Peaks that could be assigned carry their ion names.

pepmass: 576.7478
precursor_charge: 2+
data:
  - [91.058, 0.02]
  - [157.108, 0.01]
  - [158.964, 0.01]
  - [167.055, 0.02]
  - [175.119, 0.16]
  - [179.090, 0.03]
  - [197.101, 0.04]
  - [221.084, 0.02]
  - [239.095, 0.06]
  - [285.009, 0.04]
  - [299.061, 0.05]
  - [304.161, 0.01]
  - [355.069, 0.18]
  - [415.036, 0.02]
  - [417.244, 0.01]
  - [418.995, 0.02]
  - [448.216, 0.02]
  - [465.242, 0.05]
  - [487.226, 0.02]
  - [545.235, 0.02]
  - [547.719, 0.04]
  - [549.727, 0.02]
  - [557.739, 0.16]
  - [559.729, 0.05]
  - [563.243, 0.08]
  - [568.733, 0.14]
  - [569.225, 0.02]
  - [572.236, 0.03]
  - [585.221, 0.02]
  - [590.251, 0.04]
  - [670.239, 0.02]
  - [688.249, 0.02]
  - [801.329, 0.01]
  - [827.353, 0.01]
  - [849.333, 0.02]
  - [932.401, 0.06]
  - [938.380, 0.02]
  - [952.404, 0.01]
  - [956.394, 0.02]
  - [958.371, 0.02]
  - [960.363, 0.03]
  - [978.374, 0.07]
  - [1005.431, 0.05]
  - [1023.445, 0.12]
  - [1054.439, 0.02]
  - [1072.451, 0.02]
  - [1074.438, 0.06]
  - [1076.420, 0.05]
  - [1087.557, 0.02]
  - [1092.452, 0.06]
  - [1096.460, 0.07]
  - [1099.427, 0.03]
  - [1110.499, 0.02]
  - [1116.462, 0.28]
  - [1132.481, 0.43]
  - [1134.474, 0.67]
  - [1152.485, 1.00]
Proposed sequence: not identified

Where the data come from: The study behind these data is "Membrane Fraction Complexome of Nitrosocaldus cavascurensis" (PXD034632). Sample organism: Candidatus Nitrosocaldus cavascurensis. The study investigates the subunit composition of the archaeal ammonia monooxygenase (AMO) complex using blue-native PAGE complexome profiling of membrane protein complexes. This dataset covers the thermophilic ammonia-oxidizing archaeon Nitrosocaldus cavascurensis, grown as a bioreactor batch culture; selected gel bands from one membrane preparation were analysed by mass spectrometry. Experimental condition: material: cell membrane fraction; medium: freshwater medium with 1 mM ammonium chloride and 1 mM pyruvate; setting: bioreactor batch culture at 68 °C, pH 7.0; extract: n-dodecyl-beta-D-maltoside solubilized membrane proteins, blue-native PAGE gel bands. The peptides result from digestion with trypsin. Instrument for these spectra: Q Exactive HF. The software merged each recognised isotope cluster into one peak at charge 1.